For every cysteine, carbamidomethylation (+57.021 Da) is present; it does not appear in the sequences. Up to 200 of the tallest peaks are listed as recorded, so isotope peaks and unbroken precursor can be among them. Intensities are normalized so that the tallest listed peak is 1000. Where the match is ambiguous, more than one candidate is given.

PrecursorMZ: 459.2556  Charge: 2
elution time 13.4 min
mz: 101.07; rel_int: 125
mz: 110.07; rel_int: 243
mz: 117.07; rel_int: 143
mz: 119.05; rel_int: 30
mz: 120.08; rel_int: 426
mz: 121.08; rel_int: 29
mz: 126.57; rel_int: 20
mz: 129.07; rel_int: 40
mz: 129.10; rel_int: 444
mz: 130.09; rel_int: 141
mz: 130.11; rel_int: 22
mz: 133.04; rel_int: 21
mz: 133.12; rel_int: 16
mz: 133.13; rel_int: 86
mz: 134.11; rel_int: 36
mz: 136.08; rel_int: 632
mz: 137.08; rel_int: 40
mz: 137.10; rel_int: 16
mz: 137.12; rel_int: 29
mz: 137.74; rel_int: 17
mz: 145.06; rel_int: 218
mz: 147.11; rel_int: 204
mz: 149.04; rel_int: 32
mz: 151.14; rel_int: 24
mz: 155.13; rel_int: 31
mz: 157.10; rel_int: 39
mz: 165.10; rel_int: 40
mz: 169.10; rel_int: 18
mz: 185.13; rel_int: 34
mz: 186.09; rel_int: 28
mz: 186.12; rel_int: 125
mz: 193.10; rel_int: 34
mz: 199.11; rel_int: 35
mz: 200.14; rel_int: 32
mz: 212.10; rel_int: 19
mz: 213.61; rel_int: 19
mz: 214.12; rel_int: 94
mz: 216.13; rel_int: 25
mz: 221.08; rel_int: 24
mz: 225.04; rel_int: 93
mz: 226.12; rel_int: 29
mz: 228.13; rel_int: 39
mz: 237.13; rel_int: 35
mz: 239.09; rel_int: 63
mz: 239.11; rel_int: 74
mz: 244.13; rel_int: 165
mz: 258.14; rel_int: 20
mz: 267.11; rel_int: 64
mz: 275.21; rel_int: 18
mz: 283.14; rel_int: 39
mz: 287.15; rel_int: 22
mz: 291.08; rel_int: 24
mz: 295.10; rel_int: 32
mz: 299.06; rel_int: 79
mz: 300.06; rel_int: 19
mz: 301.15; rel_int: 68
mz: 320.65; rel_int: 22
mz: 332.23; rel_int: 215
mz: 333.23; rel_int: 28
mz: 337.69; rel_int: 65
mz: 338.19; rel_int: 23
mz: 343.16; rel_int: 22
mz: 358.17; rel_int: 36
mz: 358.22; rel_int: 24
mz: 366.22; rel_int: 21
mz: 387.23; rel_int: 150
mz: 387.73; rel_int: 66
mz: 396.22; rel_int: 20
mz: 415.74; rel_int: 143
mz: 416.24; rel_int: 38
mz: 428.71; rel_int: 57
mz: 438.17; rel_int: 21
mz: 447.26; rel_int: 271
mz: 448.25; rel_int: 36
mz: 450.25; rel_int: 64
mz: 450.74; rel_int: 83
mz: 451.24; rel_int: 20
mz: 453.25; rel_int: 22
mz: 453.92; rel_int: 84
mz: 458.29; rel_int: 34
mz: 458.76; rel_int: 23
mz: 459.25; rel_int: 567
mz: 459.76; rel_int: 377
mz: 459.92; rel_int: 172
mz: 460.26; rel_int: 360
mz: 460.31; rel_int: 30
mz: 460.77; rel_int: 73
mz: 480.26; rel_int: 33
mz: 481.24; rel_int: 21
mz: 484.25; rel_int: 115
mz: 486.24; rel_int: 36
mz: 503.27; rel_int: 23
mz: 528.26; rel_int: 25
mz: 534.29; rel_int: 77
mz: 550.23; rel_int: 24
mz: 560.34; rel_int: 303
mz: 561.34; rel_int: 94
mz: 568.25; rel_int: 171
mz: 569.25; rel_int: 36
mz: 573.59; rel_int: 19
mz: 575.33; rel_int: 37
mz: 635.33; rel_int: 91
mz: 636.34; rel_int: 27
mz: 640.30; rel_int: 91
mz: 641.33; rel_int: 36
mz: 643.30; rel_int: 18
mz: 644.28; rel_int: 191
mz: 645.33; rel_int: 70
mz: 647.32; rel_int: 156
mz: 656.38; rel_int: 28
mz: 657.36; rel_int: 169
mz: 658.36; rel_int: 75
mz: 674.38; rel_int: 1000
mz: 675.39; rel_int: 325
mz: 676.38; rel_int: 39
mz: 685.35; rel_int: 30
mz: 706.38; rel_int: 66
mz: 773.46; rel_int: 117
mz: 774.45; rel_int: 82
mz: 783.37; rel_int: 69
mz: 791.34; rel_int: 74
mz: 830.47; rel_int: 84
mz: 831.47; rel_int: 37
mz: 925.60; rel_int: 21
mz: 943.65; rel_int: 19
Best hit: SGVNLDGKK (99%)
Calculated mass: 916.4978 Da
Share of listed intensity explained: 58%
Cleavages seen: 8 of 8
Species: Homo sapiens
Measured neutral mass: 916.497 Da
Matched peaks: 674.38 -> y6; 459.25 -> precursor 2+; 129.10 -> y1-H2O; 459.76 -> precursor 2+ 13C; 460.26 -> precursor 2+ 13C2; 675.39 -> y6 13C; 560.34 -> y5; 447.26 -> y4; 145.06 -> b2; 332.23 -> y3; 147.11 -> y1; 657.36 -> y6-NH3; 244.13 -> b3; 387.23 -> y7 2+; 415.74 -> y8 2+; 117.07 -> a2; 130.09 -> y1-NH3; 186.12 -> internal-GK; 773.46 -> y7; 561.34 -> y5 13C; 214.12 -> internal-VN; 830.47 -> y8; 450.74 -> precursor-NH3 2+; 658.36 -> y6-NH3 13C; 460.77 -> precursor 2+ 13C3; 301.15 -> internal-DGK; 387.73 -> y7 2+ 13C; 337.69 -> y6 2+; 450.25 -> precursor-H2O 2+; 157.10 -> internal-GV; 228.13 -> internal-NL; 416.24 -> y8 2+ 13C; 831.47 -> y8 13C; 358.17 -> b4; 448.25 -> y4 13C; 200.14 -> internal-NL-CO; 226.12 -> b3-H2O; 333.23 -> y3 13C; 656.38 -> y6-H2O; 216.13 -> a3; 338.19 -> y6 2+ 13C; 453.25 -> b5-H2O; 343.16 -> internal-NLD; 130.11 -> y1-H2O 13C; 451.24 -> precursor-NH3 2+ 13C; 643.30 -> b7; 275.21 -> y2

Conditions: The sample was prepared from Homo sapiens. Experimental condition: extract: whole proteome; method: triplex SILAC (light/medium/heavy), basic reversed-phase fractionation, Q Exactive; silac mix: light lenalidomide 1 uM, medium lenalidomide 10 uM, heavy DMSO; fraction: 09. The proteins had been digested by trypsin. Frag. method: HCD.